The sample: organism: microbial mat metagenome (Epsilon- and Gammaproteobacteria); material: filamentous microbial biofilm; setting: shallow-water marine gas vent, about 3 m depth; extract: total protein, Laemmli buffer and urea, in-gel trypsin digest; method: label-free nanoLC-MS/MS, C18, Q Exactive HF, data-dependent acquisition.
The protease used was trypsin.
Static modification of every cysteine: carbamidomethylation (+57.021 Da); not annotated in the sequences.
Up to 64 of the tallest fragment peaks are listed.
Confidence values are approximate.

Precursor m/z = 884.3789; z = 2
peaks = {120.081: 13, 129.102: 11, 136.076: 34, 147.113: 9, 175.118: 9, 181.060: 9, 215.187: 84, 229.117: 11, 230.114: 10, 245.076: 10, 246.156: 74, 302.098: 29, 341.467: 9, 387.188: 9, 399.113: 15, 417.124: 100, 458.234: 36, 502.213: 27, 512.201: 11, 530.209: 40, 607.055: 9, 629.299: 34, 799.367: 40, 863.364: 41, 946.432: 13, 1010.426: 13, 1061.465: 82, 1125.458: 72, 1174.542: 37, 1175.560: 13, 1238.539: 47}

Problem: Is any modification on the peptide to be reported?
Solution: Yes. The peptide carries the following: oxidation on M10.

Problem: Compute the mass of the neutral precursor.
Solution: It is 1766.743 Da, since (m/z − 1.00728) × 2 gives that value.

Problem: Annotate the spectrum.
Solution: 120.081 (F immonium) | 175.118 (y1) | 229.117 (int DI) | 245.076 (int ED) | 246.156 (y2) | 302.098 (b3) | 399.113 (b4-H2O) | 417.124 (b4) | 458.234 (y4) | 502.213 (a5) | 512.201 (b5-H2O) | 530.209 (b5) | 629.299 (y6) | 799.367 (y8-CH4SO) | 863.364 (y8) | 946.432 (y9-CH4SO) | 1010.426 (y9) | 1061.465 (y10-CH4SO) | 1125.458 (y10) | 1174.542 (y11-CH4SO) | 1238.539 (y11)

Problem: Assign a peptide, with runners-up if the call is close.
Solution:
- DGEDIIDFSM(ox)GNPDAR (confidence 0.99)